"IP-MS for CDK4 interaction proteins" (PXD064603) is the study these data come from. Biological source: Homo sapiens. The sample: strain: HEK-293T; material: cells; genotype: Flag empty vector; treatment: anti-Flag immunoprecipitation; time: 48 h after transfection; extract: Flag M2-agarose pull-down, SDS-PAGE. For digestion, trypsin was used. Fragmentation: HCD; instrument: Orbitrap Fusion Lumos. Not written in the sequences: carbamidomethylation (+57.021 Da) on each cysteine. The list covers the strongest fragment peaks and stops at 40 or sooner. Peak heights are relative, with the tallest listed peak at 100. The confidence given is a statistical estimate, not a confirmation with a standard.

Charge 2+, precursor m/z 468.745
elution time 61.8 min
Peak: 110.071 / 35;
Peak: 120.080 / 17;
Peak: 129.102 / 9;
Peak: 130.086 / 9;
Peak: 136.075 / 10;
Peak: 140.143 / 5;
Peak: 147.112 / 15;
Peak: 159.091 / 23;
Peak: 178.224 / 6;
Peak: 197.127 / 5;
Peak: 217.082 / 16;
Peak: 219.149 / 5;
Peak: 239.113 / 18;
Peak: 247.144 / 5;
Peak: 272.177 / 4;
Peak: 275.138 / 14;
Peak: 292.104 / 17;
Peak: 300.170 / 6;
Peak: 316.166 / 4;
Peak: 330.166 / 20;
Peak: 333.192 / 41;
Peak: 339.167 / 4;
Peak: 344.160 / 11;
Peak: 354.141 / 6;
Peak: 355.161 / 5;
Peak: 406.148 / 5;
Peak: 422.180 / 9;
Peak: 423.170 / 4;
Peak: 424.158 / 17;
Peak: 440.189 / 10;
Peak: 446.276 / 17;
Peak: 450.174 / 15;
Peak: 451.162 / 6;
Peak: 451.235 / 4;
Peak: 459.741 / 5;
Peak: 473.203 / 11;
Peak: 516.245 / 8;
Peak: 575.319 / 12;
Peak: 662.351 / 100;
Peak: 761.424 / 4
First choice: [+27.9949]-FVSELWK (high)
PTMs: formylation on the N-terminus
Share of listed intensity explained: 65%
Bond coverage: 6 of 6
Protein match: Myosin-9 (MYH9, P35579)
Organism: Homo sapiens
Observed mass: 935.475 Da
Order not shown by the fragments: none
Explained peaks:
| m/z | ion |
|---|---|
| 120.080 | immonium F |
| 129.102 | y1-H2O |
| 130.086 | y1-NH3 |
| 147.112 | y1 |
| 159.091 | immonium W |
| 217.082 | internal-SE |
| 247.144 | a2 |
| 272.177 | internal-LW-CO |
| 275.138 | b2 |
| 300.170 | internal-LW |
| 316.166 | y2-NH3 |
| 330.166 | internal-SEL |
| 333.192 | y2 |
| 344.160 | b3-H2O |
| 446.276 | y3 |
| 459.741 | parent-H2O++ |
| 473.203 | b4-H2O |
| 516.245 | internal-SELW |
| 575.319 | y4 |
| 662.351 | y5 |
| 761.424 | y6 |